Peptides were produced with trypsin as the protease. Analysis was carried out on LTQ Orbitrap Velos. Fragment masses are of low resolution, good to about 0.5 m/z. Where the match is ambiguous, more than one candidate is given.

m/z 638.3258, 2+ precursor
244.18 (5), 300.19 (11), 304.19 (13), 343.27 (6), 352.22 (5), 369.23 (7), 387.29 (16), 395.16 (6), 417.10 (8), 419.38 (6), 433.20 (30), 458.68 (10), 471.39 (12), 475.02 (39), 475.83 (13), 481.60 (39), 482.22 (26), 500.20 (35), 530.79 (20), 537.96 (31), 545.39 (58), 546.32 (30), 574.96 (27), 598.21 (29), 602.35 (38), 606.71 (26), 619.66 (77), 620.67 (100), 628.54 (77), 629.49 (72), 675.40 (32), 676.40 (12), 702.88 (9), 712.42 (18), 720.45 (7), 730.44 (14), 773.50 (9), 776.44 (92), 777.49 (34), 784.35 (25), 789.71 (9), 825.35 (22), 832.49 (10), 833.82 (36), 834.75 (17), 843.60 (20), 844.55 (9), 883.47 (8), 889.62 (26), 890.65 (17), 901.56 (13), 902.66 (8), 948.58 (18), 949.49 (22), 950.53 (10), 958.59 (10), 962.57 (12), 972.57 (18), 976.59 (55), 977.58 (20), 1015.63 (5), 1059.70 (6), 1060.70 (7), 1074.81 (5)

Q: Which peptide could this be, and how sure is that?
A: GEISLTELEER (secure)

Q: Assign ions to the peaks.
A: 776.44 [y6], 545.39 [y9++], 976.59 [y8], 500.20 [b5], 777.49 [y6 M+1], 675.40 [y5], 433.20 [y3], 546.32 [y4], 889.62 [y7], 482.22 [b5-H2O], 843.60 [b8], 977.58 [y8 M+1], 712.42 [b7-H2O], 972.57 [b9], 890.65 [y7 M+1], 387.29 [b4], 730.44 [b7], 304.19 [y2], 676.40 [y5 M+1], 300.19 [b3], 958.59 [y8-H2O], 844.55 [b8 M+1], 369.23 [b4-H2O]

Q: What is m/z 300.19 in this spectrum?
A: m/z 300.19 corresponds to b3, i.e. the first 3 residues (GEI), charge 1+.

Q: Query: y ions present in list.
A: y2, y3, y4, y5, y6, y7, y8 and y9.

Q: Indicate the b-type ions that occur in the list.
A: b3, b4, b5, b7, b8 and b9.